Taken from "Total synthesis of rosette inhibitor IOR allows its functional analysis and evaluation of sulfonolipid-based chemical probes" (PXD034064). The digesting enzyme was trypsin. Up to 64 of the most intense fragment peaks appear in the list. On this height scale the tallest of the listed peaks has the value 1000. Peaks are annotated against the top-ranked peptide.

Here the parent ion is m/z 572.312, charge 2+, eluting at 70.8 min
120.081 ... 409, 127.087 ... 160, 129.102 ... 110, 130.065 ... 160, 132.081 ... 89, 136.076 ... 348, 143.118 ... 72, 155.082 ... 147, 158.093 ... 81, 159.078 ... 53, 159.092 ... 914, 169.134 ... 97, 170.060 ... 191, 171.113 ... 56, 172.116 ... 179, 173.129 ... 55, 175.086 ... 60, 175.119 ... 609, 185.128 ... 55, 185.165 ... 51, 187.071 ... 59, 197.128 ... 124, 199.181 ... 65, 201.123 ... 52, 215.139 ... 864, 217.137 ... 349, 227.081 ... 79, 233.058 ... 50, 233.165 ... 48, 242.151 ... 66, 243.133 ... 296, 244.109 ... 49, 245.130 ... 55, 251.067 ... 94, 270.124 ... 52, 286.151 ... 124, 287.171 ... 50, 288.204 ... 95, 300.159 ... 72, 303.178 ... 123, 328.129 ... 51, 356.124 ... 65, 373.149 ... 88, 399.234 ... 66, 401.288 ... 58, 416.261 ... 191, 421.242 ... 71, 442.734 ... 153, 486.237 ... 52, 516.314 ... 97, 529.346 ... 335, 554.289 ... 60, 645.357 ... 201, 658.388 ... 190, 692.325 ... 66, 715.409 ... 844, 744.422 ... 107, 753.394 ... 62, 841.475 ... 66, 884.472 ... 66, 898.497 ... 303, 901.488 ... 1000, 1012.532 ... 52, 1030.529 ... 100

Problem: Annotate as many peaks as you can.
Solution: y1-NH3 at 158.093, int. GE-CO at 159.078, imm W at 159.092, y1 at 175.119, int. GE at 187.071, a2 at 215.139, int. LQ at 242.151, b2 at 243.133, int. WG at 244.109, y2-NH3 at 286.151, y2 at 303.178, int. EWG at 373.149, y3-NH3 at 399.234, y3 at 416.261, y7-NH3++ at 442.734, b4 at 486.237, y4 at 529.346, y5 at 658.388, y6 at 715.409, y7 at 901.488, y8 at 1030.529

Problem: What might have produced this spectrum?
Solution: LEWGELLQR (99%)

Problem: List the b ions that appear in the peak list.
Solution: b2 and b4.

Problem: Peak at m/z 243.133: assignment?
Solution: The ion b2 gives the peak at m/z 243.133; it corresponds to the first 2 residues (LE), charge 1+.

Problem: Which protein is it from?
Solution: Uncharacterized protein (PTSG_02425, F2U262, Salpingoeca rosetta), residues 649 to 657.